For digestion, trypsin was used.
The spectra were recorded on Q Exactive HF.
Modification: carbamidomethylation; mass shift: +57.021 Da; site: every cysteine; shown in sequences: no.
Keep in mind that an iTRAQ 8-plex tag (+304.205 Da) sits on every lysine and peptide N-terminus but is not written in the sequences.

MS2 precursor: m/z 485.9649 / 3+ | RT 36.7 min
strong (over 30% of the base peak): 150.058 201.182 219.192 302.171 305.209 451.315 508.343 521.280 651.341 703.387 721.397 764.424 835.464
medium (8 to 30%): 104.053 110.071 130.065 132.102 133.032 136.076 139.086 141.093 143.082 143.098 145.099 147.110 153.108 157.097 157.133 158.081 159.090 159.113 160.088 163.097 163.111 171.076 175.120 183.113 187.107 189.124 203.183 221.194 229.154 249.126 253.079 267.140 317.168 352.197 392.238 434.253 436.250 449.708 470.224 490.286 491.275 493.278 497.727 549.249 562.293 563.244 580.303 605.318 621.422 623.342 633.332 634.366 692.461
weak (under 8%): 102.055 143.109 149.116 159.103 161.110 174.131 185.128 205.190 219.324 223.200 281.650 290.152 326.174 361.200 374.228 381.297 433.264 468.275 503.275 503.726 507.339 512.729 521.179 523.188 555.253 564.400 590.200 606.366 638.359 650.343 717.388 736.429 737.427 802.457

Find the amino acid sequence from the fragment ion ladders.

For the precursor at m/z 485.9649 in charge state 3+, the neutral mass is 1454.873 Da.

y-ion series, C-terminus onward, starting at 19.018 (water plus a proton):
y1 451.315: +432.297 = K(+304.21)
y2 508.343: +57.028 = G
y3 621.422: +113.079 = L/I
y4 692.461: +71.039 = A
Difference between MH+ and the last y ion: 763.42 = an open gap

b ions in order from the N-terminus, measured from a proton (1.007):
b1 436.250: +435.243 = M with the terminal +304.21
b2 493.278: +57.028 = G
b3 580.303: +87.025 = S
b4 651.341: +71.038 = A
b5 764.424: +113.083 = L/I
b6 835.464: +71.040 = A
Going from the last b ion to the whole peptide (MH+ minus water): 602.41 = an open gap

The match is MGSAIALGK (calculated mass 1454.874 Da). The mass differences alone cannot distinguish L from I.

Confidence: secure
Peak annotations:
m/z 451.315: y1
m/z 508.343: y2
m/z 621.422: y3
m/z 692.461: y4
m/z 436.250: b1
m/z 493.278: b2
m/z 580.303: b3
m/z 651.341: b4
m/z 764.424: b5
m/z 835.464: b6
m/z 562.293: b3-H2O
m/z 633.332: b4-H2O
m/z 736.429: a5
m/z 104.053: imm(M)